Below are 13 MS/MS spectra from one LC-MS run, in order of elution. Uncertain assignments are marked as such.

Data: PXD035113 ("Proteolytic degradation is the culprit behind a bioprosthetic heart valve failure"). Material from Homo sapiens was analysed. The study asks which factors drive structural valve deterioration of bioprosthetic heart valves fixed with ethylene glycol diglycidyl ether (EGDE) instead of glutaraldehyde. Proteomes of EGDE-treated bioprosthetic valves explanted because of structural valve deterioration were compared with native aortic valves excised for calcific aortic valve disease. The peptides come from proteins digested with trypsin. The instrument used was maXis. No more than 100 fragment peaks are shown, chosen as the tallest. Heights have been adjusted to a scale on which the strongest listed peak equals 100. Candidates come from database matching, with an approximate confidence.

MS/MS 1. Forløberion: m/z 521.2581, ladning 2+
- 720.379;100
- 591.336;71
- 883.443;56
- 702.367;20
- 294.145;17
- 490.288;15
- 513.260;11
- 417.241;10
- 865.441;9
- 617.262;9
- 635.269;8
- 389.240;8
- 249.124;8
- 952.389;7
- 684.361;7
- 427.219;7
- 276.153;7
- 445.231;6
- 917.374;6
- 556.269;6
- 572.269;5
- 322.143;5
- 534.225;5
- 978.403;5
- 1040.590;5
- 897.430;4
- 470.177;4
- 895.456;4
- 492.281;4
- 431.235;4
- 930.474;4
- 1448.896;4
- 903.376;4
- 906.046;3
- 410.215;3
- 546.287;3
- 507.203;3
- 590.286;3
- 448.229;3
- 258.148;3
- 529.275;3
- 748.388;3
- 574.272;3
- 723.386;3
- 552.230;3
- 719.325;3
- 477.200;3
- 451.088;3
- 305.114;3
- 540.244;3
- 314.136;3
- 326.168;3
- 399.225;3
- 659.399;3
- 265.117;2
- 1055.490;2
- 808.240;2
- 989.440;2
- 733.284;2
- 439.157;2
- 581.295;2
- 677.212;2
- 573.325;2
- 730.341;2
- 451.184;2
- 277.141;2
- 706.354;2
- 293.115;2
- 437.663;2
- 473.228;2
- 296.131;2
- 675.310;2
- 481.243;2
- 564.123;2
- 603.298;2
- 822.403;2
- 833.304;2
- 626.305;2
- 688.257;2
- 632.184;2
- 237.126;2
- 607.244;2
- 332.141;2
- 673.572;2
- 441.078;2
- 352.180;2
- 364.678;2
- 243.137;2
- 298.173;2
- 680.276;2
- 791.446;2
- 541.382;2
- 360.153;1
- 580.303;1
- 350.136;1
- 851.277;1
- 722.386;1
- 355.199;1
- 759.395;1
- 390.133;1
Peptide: [+57.0215]-TYETTLEK 0.85
Monoisotopic mass: 1040.5026 Da
Protein: Albumin (ALB, P02768)
Residues: 376-383
Identified fragments: 258.148 y2-H2O, 265.117 int(YE-CO), 276.153 y2, 293.115 int(YE), 294.145 a2, 322.143 b2, 352.180 y6-NH3++, 389.240 y3, 445.231 int(ETTL), 451.184 b3, 490.288 y4, 534.225 b4-H2O, 552.230 b4, 573.325 y5-H2O, 591.336 y5, 635.269 b5-H2O, 702.367 y6-H2O, 720.379 y6, 883.443 y7

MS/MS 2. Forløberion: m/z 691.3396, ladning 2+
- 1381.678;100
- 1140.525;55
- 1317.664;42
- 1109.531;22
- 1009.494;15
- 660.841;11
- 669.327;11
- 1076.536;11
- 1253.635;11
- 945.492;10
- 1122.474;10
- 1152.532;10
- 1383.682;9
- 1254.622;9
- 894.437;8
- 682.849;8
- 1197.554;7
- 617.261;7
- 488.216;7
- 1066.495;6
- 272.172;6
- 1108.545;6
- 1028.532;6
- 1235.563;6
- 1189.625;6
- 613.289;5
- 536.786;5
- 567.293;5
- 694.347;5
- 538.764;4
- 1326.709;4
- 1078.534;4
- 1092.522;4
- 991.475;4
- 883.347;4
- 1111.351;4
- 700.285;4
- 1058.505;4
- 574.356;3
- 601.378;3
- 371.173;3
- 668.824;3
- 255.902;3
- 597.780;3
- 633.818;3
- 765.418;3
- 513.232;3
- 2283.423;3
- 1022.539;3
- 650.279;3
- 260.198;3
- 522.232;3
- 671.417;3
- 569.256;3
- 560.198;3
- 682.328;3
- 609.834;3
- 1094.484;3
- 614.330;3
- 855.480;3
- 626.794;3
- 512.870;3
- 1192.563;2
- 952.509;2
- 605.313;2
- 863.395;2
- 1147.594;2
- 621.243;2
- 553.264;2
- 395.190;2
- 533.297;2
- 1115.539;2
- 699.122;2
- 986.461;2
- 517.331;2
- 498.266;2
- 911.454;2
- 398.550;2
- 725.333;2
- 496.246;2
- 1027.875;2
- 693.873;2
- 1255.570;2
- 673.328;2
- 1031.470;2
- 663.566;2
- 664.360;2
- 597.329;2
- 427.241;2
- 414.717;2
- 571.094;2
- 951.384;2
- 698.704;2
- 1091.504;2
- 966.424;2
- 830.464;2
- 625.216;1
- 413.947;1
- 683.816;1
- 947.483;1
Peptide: [+57.0215]-ALMDETM[+15.9949]KELK 0.70; alternatively ALM[+57.0215]DETM[+15.9949]KELK 0.10
Too few site-determining ions to place the modification firmly.
Protein: Apolipoprotein E (APOE, P02649)
Residues: 80-90
Identified fragments, assuming the first: 260.198 y2, 488.216 b4, 496.246 y8-H2O++, 517.331 y4, 617.261 b5, 664.360 y5, 682.328 parent-H2O++, 700.285 b6-H2O, 765.418 y6, 830.464 y7-CH4SO, 945.492 y8-CH4SO, 991.475 y8-H2O, 1009.494 y8, 1094.484 a9, 1122.474 b9, 1140.525 y9, 1235.563 b10, 1253.635 y10

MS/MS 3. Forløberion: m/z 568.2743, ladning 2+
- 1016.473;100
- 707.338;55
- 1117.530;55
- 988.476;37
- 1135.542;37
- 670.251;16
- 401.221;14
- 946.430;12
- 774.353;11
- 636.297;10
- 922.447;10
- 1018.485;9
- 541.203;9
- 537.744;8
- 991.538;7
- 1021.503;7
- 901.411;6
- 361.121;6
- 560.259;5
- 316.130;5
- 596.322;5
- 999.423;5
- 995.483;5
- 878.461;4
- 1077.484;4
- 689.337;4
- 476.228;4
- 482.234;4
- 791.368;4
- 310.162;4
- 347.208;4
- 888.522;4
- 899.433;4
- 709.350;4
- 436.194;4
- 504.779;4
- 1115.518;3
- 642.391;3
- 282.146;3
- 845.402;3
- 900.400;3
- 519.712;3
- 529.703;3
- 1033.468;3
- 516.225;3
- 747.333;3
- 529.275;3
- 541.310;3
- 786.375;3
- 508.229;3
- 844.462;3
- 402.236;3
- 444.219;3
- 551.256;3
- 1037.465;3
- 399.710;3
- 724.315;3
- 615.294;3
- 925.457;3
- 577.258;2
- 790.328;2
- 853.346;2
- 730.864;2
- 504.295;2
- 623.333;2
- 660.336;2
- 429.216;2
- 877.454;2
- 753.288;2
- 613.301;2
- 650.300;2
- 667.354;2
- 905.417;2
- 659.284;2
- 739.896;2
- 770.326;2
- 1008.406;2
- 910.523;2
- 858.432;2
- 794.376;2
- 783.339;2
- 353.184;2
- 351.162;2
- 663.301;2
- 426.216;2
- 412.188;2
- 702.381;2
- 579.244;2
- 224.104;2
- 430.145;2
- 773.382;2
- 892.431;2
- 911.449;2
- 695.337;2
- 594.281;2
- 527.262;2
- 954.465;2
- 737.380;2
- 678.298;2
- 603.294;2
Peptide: FE[-18.0106]GIAC[+57.0215]EISK 0.90
Monoisotopic mass: 1134.5379 Da
Protein: Complement component C9 (C9, P02748)
Residues: 534-543
Identified fragments: 316.130 b3, 401.221 a4, 429.216 b4, 482.234 b5-H2O, 636.297 y5, 689.337 y6-H2O, 707.338 y6, 877.454 y8, 988.476 y9, 1135.542 parent

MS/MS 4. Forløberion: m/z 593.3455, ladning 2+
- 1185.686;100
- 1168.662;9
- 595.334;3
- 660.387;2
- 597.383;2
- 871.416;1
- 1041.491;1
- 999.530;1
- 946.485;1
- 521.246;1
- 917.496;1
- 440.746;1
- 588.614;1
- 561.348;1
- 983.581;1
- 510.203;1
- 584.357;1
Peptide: RQIQVSWLR 0.60
Identified fragments: 440.746 b7-H2O++, 660.387 y5, 1185.686 parent

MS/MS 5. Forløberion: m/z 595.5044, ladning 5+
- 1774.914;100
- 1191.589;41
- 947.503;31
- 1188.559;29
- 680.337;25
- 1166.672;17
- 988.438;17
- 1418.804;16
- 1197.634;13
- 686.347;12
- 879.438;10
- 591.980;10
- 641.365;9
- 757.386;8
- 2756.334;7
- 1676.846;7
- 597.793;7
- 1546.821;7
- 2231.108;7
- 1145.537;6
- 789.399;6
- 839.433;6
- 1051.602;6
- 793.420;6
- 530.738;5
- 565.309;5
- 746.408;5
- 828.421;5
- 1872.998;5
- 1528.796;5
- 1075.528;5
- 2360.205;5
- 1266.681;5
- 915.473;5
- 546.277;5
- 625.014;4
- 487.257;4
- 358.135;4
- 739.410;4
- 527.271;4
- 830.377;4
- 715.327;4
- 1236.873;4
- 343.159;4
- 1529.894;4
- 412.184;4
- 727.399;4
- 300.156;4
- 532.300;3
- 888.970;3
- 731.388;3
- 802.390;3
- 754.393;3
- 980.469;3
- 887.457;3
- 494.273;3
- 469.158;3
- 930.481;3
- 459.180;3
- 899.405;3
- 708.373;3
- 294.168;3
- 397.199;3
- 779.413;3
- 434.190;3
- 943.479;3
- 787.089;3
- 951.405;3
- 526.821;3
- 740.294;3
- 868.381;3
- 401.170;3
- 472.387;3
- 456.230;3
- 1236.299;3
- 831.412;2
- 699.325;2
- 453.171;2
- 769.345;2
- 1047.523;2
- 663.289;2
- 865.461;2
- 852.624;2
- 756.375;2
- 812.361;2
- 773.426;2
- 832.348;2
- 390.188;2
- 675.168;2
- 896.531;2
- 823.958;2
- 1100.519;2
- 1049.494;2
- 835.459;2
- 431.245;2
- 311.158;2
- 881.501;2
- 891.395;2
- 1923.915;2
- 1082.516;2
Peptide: SLLSNVEGDNAVPMQHN[+0.9840]NRPTQPLKGR 0.70; alternatively SLLSNVEGDNAVPMQHNN[+0.9840]RPTQPLKGR 0.20
Too few site-determining ions to place the modification firmly.
Protein: Carbonic anhydrase 1 (CA1, P00915)
Residues: 229-255
Identified fragments, assuming the first: 343.159 int(NVE), 358.135 int(GDNA), 456.230 int(VPMQ), 526.821 y9++, 839.433 y14++, 896.531 y8, 1082.516 b11-H2O, 1100.519 b11, 1166.672 y10, 1528.796 y13-H2O, 1546.821 y13, 1774.914 y15, 2231.108 y20, 2756.334 y25-NH3

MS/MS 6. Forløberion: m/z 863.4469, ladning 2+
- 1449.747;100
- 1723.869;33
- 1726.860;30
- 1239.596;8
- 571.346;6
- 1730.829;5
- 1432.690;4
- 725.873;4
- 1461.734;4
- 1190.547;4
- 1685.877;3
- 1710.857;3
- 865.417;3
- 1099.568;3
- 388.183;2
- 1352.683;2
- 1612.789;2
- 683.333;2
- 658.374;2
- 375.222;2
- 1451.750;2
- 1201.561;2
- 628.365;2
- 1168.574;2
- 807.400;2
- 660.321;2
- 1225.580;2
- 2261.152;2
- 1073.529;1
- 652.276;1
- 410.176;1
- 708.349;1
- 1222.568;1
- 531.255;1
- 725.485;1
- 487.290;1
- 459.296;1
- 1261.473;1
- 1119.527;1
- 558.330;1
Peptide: LYPIAN[-17.0265]GNNQSPVDIK 0.25; alternatively LYPIANGN[-17.0265]NQSPVDIK 0.20; alternatively LYPIANGNN[-17.0265]QSPVDIK 0.20; alternatively LYPIANGNNQ[-17.0265]SPVDIK 0.10
Too few site-determining ions to place the modification firmly.
Identified fragments, assuming the first: 375.222 y3, 459.296 a4, 487.290 b4, 558.330 b5, 571.346 y5, 658.374 y6, 1168.574 y11, 1222.568 y12-NH3, 1239.596 y12, 1352.683 y13, 1432.690 y14-NH3, 1449.747 y14, 1612.789 y15

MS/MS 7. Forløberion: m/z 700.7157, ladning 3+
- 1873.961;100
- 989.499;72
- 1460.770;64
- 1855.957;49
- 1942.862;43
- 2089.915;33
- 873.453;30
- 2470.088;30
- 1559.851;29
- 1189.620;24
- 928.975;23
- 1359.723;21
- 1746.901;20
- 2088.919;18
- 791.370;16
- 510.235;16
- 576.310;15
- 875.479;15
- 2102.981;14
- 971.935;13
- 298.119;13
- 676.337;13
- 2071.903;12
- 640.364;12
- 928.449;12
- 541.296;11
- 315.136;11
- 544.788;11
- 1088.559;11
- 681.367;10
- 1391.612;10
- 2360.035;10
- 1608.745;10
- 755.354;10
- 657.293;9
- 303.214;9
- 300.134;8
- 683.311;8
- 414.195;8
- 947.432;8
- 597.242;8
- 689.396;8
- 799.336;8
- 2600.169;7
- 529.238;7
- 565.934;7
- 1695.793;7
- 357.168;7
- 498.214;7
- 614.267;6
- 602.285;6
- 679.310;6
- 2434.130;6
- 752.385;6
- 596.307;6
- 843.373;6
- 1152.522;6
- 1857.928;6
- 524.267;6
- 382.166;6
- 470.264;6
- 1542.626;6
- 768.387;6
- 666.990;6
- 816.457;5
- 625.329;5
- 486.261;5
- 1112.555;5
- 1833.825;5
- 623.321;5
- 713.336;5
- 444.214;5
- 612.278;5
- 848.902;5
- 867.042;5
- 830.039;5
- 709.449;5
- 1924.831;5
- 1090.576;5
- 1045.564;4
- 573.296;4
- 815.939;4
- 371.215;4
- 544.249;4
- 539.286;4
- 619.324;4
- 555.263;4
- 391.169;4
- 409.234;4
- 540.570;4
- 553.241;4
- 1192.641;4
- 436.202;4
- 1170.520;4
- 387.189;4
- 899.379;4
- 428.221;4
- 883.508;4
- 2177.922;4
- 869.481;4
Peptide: LIQDAVTGLTVN[+0.9840]GQITGDKR 0.95
Monoisotopic mass: 2099.1222 Da
Protein: Inter-alpha-trypsin inhibitor heavy chain H3 (ITIH3, Q06033)
Residues: 679-698
Identified fragments: 303.214 y2, 387.189 int(DAVT), 409.234 y7++, 414.195 int(QDAV), 470.264 b4, 524.267 b5-NH3, 541.296 b5, 544.788 y10++, 576.310 y5, 625.329 y18+++, 640.364 b6, 689.396 y6, 815.939 y16++, 873.453 y17++, 928.975 y18-NH3++, 989.499 y9, 1088.559 y10, 1189.620 y11, 1359.723 y13, 1460.770 y14, 1559.851 y15, 1855.957 y18-H2O, 1873.961 y18

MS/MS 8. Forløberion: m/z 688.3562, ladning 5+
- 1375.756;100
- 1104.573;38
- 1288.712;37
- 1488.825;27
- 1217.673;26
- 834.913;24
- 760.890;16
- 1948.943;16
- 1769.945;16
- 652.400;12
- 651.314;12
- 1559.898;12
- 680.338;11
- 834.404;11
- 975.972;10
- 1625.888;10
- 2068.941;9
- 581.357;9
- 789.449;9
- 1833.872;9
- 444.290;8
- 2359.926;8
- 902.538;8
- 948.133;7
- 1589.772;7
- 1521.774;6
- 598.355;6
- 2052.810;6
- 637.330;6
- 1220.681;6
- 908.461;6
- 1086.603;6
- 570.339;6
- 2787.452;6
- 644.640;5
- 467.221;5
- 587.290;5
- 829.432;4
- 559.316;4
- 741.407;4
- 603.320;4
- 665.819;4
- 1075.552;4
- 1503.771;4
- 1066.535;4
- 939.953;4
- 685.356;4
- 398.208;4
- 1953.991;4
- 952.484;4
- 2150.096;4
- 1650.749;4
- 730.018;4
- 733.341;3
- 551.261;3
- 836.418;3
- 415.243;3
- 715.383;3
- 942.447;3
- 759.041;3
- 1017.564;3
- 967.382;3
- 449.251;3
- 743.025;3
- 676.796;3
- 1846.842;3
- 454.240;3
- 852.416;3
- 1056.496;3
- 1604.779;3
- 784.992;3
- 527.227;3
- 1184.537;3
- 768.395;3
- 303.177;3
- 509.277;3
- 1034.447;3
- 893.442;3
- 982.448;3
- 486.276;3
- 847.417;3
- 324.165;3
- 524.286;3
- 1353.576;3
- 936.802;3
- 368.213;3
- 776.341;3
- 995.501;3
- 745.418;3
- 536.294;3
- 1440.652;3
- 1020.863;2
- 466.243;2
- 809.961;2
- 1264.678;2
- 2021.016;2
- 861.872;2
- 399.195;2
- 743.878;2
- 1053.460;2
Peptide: KVADALTNAVAHVDDM[+15.9949]PNALSALSDLHAHK[+27.9949]LR 0.35
Identified fragments: 444.290 y3, 509.277 y8++, 581.357 y4, 598.355 b6, 652.400 y5, 760.890 b15++, 789.449 y6, 834.404 b16++, 902.538 y7, 939.953 b18++, 1017.564 y8, 1066.535 b21-H2O++, 1075.552 b21++, 1104.573 y9, 1217.673 y10, 1288.712 y11, 1375.756 y12, 1488.825 y13, 1503.771 b15-NH3, 1650.749 b16-NH3, 2150.096 b21

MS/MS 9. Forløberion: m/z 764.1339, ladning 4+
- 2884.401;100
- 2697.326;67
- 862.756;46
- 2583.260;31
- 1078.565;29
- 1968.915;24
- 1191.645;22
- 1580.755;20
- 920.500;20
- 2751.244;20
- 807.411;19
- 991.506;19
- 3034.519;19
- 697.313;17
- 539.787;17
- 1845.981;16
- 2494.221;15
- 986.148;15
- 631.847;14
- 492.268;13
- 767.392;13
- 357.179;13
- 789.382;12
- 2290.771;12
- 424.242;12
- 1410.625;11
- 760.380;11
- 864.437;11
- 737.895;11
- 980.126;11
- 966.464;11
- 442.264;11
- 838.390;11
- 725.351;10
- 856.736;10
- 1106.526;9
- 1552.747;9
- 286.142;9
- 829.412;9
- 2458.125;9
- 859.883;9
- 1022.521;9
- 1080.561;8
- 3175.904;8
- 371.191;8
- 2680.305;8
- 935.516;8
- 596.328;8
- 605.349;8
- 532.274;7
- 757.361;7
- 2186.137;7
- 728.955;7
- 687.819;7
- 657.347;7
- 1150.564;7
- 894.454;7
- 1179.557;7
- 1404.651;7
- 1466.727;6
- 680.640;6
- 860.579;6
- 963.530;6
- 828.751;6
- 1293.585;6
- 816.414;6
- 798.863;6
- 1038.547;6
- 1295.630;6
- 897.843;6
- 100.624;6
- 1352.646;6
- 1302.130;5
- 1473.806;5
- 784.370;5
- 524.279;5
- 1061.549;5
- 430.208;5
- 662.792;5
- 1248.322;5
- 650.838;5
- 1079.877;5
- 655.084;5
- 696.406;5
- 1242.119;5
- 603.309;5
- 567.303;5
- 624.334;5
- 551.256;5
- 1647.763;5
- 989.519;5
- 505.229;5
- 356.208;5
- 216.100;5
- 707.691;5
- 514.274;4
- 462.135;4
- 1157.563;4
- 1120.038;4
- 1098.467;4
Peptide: VADALTNAVAH[+57.0215]VDDMPNALSALSDLHAHK 0.20; alternatively VADALTNAVAHVD[+57.0215]DMPNALSALSDLHAHK 0.10; alternatively VADALTNAVAHVDD[+57.0215]MPNALSALSDLHAHK 0.10
Too few site-determining ions to place the modification firmly.
Identified fragments, assuming the first: 286.142 b3, 357.179 b4, 371.191 int(ADAL), 492.268 y4, 539.787 y10++, 596.328 y11++, 605.349 y5, 631.847 y12++, 725.351 b14++, 807.411 y7, 920.500 y8, 1061.549 y10-NH3, 1078.565 y10, 1191.645 y11, 1242.119 y23++, 1473.806 y14, 1552.747 a15, 1580.755 b15, 2680.305 y25-NH3, 2697.326 y25

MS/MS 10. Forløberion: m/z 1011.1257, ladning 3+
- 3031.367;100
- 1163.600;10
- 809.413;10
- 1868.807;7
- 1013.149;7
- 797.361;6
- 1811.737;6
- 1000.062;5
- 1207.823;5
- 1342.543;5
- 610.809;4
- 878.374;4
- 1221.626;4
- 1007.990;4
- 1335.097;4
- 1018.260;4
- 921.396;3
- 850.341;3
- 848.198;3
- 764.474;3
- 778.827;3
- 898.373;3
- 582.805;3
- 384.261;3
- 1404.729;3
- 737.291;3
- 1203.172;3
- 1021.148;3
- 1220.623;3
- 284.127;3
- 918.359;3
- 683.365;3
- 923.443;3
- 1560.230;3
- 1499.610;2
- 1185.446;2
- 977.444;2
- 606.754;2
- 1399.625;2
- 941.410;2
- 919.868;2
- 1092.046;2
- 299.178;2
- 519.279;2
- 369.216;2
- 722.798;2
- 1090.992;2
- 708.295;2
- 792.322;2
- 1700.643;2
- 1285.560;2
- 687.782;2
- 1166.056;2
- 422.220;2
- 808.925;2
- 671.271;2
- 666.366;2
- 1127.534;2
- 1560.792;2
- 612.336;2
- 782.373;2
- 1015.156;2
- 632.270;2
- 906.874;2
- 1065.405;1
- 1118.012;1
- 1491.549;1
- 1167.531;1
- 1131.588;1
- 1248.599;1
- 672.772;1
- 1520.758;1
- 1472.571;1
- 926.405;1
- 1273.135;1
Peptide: unknown

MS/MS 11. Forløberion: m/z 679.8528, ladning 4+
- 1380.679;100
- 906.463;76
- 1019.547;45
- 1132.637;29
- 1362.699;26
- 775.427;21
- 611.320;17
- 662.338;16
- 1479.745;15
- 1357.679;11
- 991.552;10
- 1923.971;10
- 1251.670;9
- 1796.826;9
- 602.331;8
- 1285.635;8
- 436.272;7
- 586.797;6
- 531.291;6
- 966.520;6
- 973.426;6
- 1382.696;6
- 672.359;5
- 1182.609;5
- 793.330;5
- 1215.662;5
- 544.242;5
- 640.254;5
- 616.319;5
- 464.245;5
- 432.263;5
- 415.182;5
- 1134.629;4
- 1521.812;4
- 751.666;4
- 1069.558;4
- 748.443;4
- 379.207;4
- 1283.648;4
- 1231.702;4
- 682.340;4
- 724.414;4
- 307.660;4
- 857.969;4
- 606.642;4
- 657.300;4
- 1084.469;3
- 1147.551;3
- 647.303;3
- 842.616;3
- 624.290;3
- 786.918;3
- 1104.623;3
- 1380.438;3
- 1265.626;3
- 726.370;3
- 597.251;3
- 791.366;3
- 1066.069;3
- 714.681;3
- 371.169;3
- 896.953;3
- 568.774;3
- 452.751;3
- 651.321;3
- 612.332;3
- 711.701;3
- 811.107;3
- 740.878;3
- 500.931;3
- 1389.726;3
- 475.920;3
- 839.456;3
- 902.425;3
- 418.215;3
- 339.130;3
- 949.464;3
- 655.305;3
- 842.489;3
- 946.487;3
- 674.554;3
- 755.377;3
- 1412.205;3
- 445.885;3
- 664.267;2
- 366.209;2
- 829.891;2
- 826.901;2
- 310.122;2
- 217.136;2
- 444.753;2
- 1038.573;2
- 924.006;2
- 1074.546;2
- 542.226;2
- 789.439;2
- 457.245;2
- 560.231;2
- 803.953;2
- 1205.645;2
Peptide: FNRPFLMIIVPTDTQNIFFM[+57.0215]SK 0.25; alternatively FNRPFLMIIVPTD[+57.0215]TQNIFFMSK 0.10
Too few site-determining ions to place the modification firmly.
Identified fragments, assuming the first: 379.207 b6-H2O++, 415.182 int(PTDT), 418.215 b3, 586.797 y9++, 602.331 int(PFLMI), 662.338 b5, 775.427 b6, 896.953 y15-H2O++, 906.463 b7, 991.552 a8, 1019.547 b8, 1066.069 b18-NH3++, 1132.637 b9, 1231.702 b10, 1285.635 b21++, 1923.971 y16-H2O

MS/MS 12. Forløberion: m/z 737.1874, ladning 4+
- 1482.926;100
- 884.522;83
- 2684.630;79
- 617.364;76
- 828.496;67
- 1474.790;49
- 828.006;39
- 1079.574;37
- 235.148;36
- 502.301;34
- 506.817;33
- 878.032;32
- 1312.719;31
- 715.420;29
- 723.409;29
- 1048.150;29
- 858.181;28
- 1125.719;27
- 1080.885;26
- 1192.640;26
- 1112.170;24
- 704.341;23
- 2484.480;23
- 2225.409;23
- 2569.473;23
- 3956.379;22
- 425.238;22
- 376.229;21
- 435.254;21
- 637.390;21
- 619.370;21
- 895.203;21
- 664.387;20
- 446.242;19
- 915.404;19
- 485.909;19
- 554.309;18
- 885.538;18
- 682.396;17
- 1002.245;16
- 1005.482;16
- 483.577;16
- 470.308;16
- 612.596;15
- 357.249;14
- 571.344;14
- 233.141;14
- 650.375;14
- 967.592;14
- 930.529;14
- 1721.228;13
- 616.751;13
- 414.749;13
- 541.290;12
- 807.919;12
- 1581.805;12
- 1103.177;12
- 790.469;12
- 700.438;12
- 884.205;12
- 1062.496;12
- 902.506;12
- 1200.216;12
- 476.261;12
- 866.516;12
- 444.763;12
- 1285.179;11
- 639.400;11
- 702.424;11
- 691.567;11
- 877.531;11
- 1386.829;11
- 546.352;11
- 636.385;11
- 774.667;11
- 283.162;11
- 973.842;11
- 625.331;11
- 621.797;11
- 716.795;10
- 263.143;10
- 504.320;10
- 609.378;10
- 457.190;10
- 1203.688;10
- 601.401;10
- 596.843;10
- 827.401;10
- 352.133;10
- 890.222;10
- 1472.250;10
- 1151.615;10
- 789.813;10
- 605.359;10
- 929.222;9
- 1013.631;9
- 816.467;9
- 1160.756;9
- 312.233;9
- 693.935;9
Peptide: YVLSPYKLN[+0.9840]LVATPLFLKPGIPYPIK 0.95
Monoisotopic mass: 2944.7082 Da
Protein: Complement C5 (C5, P01031)
Residues: 347-372
Identified fragments: 235.148 a2, 263.143 b2, 357.249 y3, 376.229 b3, 502.301 y4-H2O, 506.817 y9++, 596.843 b10++, 617.364 y5, 723.409 b13-H2O++, 828.006 y15++, 828.496 y22+++, 877.531 y16++, 884.522 y8, 895.203 y24+++, 902.506 b16-NH3++, 1048.150 y19++, 1079.574 b9, 1103.177 y20-H2O++, 1112.170 y20++, 1125.719 y10, 1192.640 b10, 1482.926 y13

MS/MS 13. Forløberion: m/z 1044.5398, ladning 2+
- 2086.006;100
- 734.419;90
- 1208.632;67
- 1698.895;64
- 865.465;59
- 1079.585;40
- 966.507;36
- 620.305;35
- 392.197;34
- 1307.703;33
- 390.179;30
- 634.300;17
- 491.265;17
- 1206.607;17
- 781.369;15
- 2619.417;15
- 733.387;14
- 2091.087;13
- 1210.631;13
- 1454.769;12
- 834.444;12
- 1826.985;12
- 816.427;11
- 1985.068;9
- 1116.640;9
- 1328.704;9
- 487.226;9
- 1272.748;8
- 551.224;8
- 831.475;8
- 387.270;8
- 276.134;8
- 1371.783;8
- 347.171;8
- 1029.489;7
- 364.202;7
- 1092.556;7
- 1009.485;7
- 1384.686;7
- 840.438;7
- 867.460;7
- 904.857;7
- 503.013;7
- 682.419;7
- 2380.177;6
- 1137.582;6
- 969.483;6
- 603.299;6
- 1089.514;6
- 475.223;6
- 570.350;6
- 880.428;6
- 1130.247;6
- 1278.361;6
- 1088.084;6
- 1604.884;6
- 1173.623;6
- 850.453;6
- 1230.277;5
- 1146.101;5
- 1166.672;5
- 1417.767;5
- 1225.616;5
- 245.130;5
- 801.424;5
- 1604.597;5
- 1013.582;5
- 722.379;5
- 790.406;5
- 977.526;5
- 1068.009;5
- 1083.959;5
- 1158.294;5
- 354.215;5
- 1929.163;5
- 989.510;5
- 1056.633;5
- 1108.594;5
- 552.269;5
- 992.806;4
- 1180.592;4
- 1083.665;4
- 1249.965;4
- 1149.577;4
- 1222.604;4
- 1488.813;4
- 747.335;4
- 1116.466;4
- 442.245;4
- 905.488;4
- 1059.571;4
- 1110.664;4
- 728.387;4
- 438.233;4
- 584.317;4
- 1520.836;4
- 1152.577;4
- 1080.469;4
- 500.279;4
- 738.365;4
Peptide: [+43.0058]-AFQPFFVELTMPYSVIR 0.90
Monoisotopic mass: 2087.0550 Da
Identified fragments: 245.130 int(PF), 276.134 int(FQ), 387.270 y3, 390.179 b3, 392.197 int(PFF), 475.223 int(ELTM), 487.226 b4, 491.265 int(PFFV), 620.305 int(PFFVE), 634.300 b5, 733.387 int(PFFVEL), 734.419 y6, 781.369 b6, 801.424 y13++, 865.465 y7, 880.428 b7, 966.507 y8, 1009.485 b8, 1079.585 y9, 1208.632 y10, 1307.703 y11, 1454.769 y12, 1698.895 y14